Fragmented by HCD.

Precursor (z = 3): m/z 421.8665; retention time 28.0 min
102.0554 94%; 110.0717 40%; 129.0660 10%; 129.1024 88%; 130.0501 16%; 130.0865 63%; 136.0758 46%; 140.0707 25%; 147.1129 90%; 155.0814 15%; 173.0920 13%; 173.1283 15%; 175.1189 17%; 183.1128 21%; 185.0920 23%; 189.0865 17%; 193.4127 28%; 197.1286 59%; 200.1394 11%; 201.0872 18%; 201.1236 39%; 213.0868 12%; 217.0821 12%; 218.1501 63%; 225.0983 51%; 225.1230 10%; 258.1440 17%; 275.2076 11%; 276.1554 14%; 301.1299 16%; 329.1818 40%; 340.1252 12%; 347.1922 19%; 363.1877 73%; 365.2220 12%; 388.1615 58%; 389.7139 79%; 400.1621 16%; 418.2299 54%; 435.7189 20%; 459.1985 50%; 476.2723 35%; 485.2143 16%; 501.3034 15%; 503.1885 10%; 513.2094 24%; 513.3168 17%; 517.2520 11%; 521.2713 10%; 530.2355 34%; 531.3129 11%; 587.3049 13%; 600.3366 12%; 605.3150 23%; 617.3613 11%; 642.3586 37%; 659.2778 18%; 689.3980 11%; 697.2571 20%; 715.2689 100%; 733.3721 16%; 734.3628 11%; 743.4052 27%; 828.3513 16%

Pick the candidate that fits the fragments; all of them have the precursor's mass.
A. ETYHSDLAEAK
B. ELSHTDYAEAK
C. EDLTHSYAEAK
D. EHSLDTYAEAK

Which one? A, ETYHSDLAEAK. Count the b and y ions that match: 9 for A, 5 for B, 5 for C and 5 for D.

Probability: 99%
Fragment assignments: 147.11 (y1+), 218.15 (y2+), 347.19 (y3+), 418.23 (y4+), 531.31 (y5+), 733.37 (y7+), 435.72 (y8++), 517.25 (y9++), 459.20 (b8++), 129.10 (y1-H2O+), 130.09 (y1-NH3+), 200.14 (y2-H2O+), 201.12 (y2-NH3+), 329.18 (y3-H2O+), 213.09 (b2-H2O+), 513.21 (b4-H2O+), 715.27 (b6-H2O+), 828.35 (b7-H2O+), 102.06 (a1+), 173.09 (internal AE-CO), 201.09 (internal AE), 225.10 (internal HS), 301.13 (internal YH), 340.13 (internal HSD), 388.16 (internal YHS), 503.19 (internal YHSD), 110.07 (Imm-H), 136.08 (Imm-Y)